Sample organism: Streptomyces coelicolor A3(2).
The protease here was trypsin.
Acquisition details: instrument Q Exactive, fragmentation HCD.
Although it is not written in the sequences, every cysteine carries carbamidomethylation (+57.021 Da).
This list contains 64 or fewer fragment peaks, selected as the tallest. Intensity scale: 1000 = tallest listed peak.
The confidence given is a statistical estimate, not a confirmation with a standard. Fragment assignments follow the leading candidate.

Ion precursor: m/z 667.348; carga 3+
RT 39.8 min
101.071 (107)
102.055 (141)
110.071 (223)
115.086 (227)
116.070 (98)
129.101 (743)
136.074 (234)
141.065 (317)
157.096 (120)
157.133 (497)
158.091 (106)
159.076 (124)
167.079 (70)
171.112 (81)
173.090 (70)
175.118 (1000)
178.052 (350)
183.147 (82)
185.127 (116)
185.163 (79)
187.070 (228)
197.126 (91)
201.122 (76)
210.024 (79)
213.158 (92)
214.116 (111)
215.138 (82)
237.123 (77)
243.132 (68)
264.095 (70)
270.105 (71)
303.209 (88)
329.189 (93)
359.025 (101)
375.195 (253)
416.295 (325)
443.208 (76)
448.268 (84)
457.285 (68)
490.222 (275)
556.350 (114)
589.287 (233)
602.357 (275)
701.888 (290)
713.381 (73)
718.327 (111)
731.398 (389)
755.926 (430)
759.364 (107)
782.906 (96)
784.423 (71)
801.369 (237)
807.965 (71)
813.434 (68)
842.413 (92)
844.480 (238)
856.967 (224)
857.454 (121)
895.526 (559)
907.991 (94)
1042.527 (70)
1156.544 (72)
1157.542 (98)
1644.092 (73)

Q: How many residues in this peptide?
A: Number of residues: 18.

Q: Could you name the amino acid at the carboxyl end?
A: Residue: arginine (R).

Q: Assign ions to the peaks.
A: 175.118 [y1], 303.209 [y2], 416.295 [y3], 602.357 [y5], 731.398 [y6], 844.480 [y7], 755.926 [y13++], 813.434 [y14++], 856.967 [y15++], 187.070 [b2], 759.364 [b7], 1156.544 [b11], 158.091 [y1-NH3], 713.381 [y6-H2O], 270.105 [b3-H2O], 159.076 [a2], 101.071 [imm(Q)], 102.055 [imm(E)], 1157.542 [b11 13C]

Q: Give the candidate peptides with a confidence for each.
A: ADTSDIRTPAQIEADIKR
Confidence: almost certain
Probable co-eluting peptide: AIEEIGKYHPTYNPSVM(ox)EVDAER [z=4] - 185.127 [b2], 375.195 [y3], 443.208 [b4], 490.222 [y4], 589.287 [y5], 718.327 [y6]